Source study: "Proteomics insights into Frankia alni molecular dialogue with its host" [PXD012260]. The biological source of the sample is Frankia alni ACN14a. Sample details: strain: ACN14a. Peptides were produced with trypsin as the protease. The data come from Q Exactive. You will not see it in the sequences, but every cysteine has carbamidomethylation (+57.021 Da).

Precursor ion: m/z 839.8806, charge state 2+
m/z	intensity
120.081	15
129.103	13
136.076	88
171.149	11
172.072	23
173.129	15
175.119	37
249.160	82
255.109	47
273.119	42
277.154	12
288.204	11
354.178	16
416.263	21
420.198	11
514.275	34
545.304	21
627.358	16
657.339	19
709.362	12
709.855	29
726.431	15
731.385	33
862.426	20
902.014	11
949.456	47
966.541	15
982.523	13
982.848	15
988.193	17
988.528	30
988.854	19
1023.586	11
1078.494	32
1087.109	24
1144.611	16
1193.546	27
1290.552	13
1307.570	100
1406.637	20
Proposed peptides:
1. GNTVNDESMWEQLR, high
PTMs: none
Calculated monoisotopic mass: 1677.7417 Da
Precursor mass error: +3.0 ppm
Matched intensity: 46%
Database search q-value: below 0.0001
From protein: Urease subunit alpha (ureC, Q0RQS0)
Protein positions: 206-219
Measured neutral mass: 1677.747 Da
Residues whose order the peaks leave open: G1-N2, N5-D6
Fragment annotation:
b2: 172.072
y1: 175.119
b3-H2O: 255.109
b3: 273.119
y2: 288.204
b4-H2O: 354.178
y3: 416.263
y4: 545.304
y5: 731.385
y6: 862.426
y7: 949.456
y8: 1078.494
y10-NH3: 1290.552
y10: 1307.570
y11: 1406.637